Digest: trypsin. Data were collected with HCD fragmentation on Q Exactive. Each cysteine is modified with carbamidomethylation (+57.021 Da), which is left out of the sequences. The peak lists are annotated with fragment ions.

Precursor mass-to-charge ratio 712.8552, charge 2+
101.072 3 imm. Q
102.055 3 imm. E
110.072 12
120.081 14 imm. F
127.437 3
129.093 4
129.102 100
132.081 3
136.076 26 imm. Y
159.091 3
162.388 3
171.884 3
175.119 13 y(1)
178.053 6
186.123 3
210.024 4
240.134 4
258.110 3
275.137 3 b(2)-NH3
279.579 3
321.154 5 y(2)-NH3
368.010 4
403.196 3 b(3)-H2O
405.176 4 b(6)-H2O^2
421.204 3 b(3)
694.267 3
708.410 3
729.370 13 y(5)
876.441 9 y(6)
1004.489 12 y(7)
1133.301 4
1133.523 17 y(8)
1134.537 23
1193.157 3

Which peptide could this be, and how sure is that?
YKEQFMFLYR (confident)

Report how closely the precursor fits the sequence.
From the calculated m/z, 712.8552, an error of 0.0 ppm follows.

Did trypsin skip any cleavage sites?
1 in total, after K2.